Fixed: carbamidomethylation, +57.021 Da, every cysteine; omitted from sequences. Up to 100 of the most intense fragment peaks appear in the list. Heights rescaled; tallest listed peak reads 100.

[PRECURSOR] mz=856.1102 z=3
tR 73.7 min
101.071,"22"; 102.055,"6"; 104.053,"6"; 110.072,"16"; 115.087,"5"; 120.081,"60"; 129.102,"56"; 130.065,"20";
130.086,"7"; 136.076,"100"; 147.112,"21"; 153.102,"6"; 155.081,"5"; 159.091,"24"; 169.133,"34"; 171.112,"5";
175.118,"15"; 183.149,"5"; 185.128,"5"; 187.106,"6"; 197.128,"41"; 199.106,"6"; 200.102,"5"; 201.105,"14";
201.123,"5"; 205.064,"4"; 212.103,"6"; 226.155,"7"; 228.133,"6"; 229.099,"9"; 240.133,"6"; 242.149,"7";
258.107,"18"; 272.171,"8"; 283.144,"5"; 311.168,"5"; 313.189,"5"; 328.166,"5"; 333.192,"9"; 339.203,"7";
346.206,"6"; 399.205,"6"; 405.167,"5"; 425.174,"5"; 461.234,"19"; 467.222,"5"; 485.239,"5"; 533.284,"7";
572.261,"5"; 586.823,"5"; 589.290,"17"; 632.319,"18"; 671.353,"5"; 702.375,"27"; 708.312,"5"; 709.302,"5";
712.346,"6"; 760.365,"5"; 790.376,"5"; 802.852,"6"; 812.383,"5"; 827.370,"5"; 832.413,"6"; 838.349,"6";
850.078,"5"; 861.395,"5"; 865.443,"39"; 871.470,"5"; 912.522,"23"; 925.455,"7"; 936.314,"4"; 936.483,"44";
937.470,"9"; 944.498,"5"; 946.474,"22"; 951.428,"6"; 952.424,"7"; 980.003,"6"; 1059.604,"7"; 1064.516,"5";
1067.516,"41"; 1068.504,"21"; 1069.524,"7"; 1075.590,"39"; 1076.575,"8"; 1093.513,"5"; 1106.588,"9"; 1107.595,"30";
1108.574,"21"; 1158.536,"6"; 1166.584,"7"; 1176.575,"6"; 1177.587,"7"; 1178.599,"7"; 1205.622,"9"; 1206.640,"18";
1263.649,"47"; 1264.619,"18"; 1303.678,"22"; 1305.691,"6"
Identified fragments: 147.112 is y1 +K; 346.206 is y3 +AQ; 461.234 is y4 +D; 589.290 is y5 +Q; 702.375 is y6 +I; 865.443 is y7 +Y; 936.483 is y8 +A; 1067.516 is y9 +M; 1166.584 is y10 +V; 1263.649 is y11 +P; 632.319 is y11(2+); 912.522 is b8; 1075.590 is b9 +Y; 586.823 is b10(2+) +P; 1303.678 is b11 +M; 129.102 is y1-H2O; 130.086 is y1-NH3; 572.261 is y5-NH3; 169.133 is int. PV-CO; 197.128 is int. PV; 200.102 is int. QA; 201.105 is int. PM-CO; 229.099 is int. PM; 242.149 is int. LQ; 328.166 is int. MPV; 339.203 is int. PLQ; 399.205 is int. PVMA; 671.353 is int. PLQANF; 101.071 is immonium Q; 104.053 is immonium M; 120.081 is immonium F; 136.076 is immonium Y
Ranking:
1. KLPLQANFYPMPVMAYIQDAQK	confident, 99%
Formula: C119H184N28O31S2
Error: -1.4 ppm
Intensity explained: 58%
Bond coverage: 13 of 21
Protein: Alpha-mannosidase 2x (MAN2A2, P49641)
Neutral mass: 2565.309 Da

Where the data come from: The sample under study is from Homo sapiens. Conditions of this sample: material: ejaculated spermatozoa. The peptides result from digestion with trypsin. Note that fragmentation was by HCD.